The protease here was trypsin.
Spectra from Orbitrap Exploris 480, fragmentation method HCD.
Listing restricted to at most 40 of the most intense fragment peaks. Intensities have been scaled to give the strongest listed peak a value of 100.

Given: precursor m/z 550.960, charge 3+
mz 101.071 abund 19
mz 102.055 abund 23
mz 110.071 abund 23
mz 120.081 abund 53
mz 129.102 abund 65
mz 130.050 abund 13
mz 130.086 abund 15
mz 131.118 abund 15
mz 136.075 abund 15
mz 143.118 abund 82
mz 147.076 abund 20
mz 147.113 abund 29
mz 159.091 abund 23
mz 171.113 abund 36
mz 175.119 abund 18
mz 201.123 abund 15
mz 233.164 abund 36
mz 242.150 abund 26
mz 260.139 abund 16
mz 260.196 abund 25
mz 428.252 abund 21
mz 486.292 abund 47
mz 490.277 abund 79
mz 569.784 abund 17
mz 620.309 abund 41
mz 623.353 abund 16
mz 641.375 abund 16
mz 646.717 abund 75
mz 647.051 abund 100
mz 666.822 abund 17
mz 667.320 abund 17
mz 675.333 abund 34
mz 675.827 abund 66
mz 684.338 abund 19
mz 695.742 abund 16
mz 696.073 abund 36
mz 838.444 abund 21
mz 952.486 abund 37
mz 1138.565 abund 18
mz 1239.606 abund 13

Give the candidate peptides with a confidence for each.
GLIQTWNSQHPELK, 0.99

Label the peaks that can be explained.
147.113 -> y1, 260.196 -> y2, 486.292 -> y4, 623.353 -> y5, 838.444 -> y7, 952.486 -> y8, 1138.565 -> y9, 569.784 -> y9++, 1239.606 -> y10, 620.309 -> y10++, 684.338 -> y11++, 171.113 -> b2, 129.102 -> y1-H2O, 130.086 -> y1-NH3, 675.333 -> y11-H2O++, 675.827 -> y11-NH3++, 143.118 -> a2, 242.150 -> internal IQ, 101.071 -> imm(Q), 102.055 -> imm(E), 110.071 -> imm(H), 159.091 -> imm(W)

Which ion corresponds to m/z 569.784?
Assignment for m/z 569.784: y9++, i.e. the last 9 residues (WNSQHPELK), charge 2+.